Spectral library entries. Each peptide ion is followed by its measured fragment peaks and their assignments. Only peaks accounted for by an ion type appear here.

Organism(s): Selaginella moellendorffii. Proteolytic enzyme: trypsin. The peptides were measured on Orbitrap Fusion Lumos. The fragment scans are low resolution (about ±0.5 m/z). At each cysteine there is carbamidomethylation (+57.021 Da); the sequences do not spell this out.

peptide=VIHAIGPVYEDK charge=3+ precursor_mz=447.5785
262.20 [725] "y2"
277.68 [1359] "y4^2"
344.86 [6447] "b7^2"
375.96 [3497] "y6^2"
391.36 [818] "y3"
394.25 [2001] "b8^2"
404.44 [3448] "y7^2"
421.34 [445] "b4"
534.47 [1371] "b5"
535.46 [341] "b5+i"
540.47 [1251] "b10^2"
554.40 [10000] "y4"
555.38 [3727] "y4+i"
591.47 [3773] "b6"
592.52 [1325] "b6+i"
653.40 [2398] "y5"
654.43 [989] "y5+i"
688.52 [915] "b7"
787.65 [1609] "b8"
788.71 [750] "b8+i"
807.53 [527] "y7"
Probability correct: 0.99

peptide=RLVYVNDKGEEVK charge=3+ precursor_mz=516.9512
246.24 [2091] "y2"
345.46 [710] "y6^2"
369.40 [1493] "b3"
402.94 [524] "y7^2"
459.91 [887] "y8^2"
511.20 [1359] "parent-18^3"
532.48 [2427] "b4"
533.44 [979] "b4+i"
561.43 [2710] "y5"
562.47 [834] "y5+i"
631.53 [3896] "b5"
632.56 [921] "b5+i"
652.65 [10000] "b11^2"
689.44 [833] "y6"
702.29 [2573] "b12^2"
745.64 [1810] "b6"
746.62 [654] "b6+i"
804.66 [831] "y7"
843.59 [555] "b7-17"
860.72 [2207] "b7"
861.64 [847] "b7+i"
918.56 [849] "y8"
Probability correct: 0.99

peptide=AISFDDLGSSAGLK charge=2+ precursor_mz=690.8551
534.43 [1258] "b5"
599.11 [7562] "y12^2"
619.50 [7939] "y7"
620.43 [1749] "y7+i"
681.94 [10000] "parent-18^2"
762.53 [2334] "b7"
847.72 [1311] "y9"
962.66 [4221] "y10"
963.55 [1447] "y10+i"
1109.74 [3186] "y11"
1196.75 [7242] "y12"
1197.79 [4171] "y12+i"
Probability correct: 0.99

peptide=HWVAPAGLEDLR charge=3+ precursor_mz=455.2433
331.78 [4308] "b6^2"
351.85 [4709] "y6^2"
403.36 [4824] "y3"
416.84 [9315] "b8^2"
423.58 [4635] "b3"
436.16 [3511] "y8^2"
481.39 [1397] "b9^2"
494.48 [2623] "b4"
532.39 [10000] "y4"
533.33 [3882] "y4+i"
662.50 [3597] "b6"
702.59 [1528] "y6"
719.66 [7982] "b7"
720.49 [2655] "b7+i"
Probability correct: 0.95